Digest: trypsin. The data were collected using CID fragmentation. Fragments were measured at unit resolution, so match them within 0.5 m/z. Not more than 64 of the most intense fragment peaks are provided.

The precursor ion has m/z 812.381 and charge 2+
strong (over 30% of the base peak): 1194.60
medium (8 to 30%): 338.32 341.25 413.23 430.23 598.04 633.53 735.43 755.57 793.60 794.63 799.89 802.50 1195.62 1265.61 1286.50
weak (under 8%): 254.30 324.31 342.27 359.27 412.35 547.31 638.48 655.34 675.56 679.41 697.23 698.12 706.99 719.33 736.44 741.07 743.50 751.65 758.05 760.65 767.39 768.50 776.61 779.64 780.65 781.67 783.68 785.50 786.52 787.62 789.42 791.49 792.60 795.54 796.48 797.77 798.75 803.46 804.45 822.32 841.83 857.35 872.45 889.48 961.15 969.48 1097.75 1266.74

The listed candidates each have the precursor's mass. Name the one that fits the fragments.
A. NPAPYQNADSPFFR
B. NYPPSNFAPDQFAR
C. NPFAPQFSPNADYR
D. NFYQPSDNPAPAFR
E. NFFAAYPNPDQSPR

NPFAPQFSPNADYR (C).

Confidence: 0.99
Ion assignments:
m/z 338.32: y2
m/z 341.25: b3-H2O
m/z 359.27: b3
m/z 413.23: b4-NH3
m/z 430.23: b4
m/z 598.04: y10²⁺
m/z 633.53: y11²⁺
m/z 655.34: b6
m/z 706.99: y12²⁺
m/z 735.43: y6
m/z 736.44: y6 iso1
m/z 755.57: y13²⁺
m/z 785.50: b7-NH3
m/z 786.52: b7-NH3 iso1
m/z 802.50: b7
m/z 872.45: b8-NH3
m/z 889.48: b8
m/z 1194.60: y10
m/z 1195.62: y10 iso1
m/z 1265.61: y11
m/z 1266.74: y11 iso1
m/z 1286.50: b12